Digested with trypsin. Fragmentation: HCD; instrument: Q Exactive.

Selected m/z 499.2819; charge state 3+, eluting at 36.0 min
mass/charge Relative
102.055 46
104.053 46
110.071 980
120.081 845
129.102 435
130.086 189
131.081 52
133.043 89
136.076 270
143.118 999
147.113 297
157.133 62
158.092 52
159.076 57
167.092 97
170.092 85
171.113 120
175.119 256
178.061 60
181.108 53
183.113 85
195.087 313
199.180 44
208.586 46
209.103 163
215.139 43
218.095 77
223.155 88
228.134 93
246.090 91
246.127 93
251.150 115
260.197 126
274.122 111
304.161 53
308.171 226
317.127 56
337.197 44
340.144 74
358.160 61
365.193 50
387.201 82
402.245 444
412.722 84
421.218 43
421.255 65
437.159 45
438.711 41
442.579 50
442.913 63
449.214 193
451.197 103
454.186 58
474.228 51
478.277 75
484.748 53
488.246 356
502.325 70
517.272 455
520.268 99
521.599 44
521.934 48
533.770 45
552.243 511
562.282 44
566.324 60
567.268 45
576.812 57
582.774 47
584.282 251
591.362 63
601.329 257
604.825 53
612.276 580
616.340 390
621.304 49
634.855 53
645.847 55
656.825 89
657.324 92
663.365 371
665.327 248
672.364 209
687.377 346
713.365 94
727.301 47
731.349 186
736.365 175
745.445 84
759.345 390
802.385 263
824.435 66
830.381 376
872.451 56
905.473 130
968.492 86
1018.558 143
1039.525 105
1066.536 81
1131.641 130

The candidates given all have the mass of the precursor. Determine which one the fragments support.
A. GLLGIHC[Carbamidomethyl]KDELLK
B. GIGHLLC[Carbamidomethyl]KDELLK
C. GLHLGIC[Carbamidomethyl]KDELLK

B, peptide GIGHLLC[Carbamidomethyl]KDELLK. Totals of matched b and y ions: 9 for A, 16 for B and 13 for C.

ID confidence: very high
Labelled peaks:
ion	m/z
imm(E)	102.06
imm(H)	110.07
y1-H2O	129.10
y1-NH3	130.09
imm(C(cam))	133.04
a2	143.12
y1	147.11
b2	171.11
b3	228.13
y2	260.20
int(IGH)	308.17
a4	337.20
int(DEL)	358.16
b4	365.19
int(IGHL)	421.26
y11^3	442.58
y11^3 isotope	442.91
b5	478.28
y4	502.33
b10^2	562.28
y9^2	566.32
b6	591.36
y10^2	634.86
y11^2	663.37
y6	745.45
y7	905.47
y8	1018.56
y9	1131.64
Probably co-isolated: REYYFAITM[Oxidation]ER (3+, m/z 498.91): y1 175.12, y2 304.16, b3 449.21, y3 451.20, y4 552.24, b4 612.28, y5 665.33, y6 736.37, b5 759.35, b6 830.38